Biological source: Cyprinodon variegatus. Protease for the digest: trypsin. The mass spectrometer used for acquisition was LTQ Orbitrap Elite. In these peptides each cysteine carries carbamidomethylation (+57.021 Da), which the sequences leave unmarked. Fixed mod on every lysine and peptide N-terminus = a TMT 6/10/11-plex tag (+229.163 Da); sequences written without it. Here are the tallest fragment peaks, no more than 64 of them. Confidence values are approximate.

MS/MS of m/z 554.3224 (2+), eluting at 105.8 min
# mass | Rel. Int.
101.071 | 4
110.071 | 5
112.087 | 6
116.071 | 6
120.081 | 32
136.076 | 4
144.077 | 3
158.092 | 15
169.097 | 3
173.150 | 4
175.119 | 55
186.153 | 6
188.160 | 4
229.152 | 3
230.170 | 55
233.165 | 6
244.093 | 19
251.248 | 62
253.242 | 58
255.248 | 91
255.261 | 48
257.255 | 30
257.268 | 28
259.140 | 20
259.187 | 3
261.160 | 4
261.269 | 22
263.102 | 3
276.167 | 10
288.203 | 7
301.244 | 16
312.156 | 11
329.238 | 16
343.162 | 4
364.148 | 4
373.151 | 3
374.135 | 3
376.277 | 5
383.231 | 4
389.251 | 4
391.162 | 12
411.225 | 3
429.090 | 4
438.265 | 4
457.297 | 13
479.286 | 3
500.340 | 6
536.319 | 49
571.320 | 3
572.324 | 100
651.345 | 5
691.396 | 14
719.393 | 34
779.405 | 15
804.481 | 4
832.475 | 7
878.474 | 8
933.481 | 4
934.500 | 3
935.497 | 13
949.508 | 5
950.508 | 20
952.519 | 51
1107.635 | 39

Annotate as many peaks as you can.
[(175.119, "y1"), (276.167, "y2"), (389.251, "y3"), (536.319, "y4"), (651.345, "y5"), (779.405, "y6"), (329.238, "b1"), (457.297, "b2"), (572.324, "b3"), (719.393, "b4"), (832.475, "b5"), (158.092, "y1-NH3"), (259.140, "y2-NH3"), (301.244, "a1"), (691.396, "a4"), (804.481, "a5"), (1107.635, "prec"), (391.162, "QDF internal"), (101.071, "imm(Q)"), (112.087, "imm(R-NH3)"), (120.081, "imm(F)"), (230.170, "tag ion")]

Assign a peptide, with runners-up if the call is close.
VQDFLTR (99%)

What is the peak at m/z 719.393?
The ion observed at m/z 719.393 is b4. It represents the first 4 residues (VQDF), charge 1+.

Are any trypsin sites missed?
Missed cleavages: none.